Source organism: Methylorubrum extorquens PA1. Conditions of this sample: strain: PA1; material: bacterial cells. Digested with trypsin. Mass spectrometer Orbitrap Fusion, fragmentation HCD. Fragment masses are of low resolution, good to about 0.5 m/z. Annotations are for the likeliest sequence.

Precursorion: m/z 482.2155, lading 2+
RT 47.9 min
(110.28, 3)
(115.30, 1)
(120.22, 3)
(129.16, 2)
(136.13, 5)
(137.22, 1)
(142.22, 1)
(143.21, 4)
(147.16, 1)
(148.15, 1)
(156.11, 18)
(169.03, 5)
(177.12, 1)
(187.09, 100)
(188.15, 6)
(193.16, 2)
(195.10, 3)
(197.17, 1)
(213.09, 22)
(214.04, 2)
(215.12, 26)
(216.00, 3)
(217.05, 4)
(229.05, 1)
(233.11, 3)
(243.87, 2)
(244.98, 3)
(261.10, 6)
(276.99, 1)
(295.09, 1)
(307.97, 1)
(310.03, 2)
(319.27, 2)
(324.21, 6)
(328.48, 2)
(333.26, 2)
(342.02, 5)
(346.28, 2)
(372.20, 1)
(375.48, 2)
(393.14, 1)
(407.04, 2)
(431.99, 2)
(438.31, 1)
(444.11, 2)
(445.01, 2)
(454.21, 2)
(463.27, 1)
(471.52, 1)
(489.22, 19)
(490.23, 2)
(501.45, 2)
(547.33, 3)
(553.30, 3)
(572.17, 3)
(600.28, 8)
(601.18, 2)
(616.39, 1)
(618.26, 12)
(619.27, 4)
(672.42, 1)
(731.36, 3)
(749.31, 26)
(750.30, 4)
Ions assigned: y1 = 156.11, y2 = 213.09, y3 = 342.02, y4 = 489.22, y5 = 618.26, y6 = 749.31, b2 = 215.12, b3 = 346.28, y2-H2O = 195.10, y3-H2O = 324.21, y5-H2O = 600.28, y6-H2O = 731.36, a2 = 187.09, imm. F = 120.22, y4 iso1 = 490.23, y5-H2O iso1 = 601.18, y5 iso1 = 619.27, y6 iso1 = 750.30
Peptide: TLMEFEGH
Reliability: very high, 99%
Mods: none
Matched intensity: 72%
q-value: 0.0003
Source protein: Adenine phosphoribosyltransferase (apt, A9W0A8)
Residues: 174-181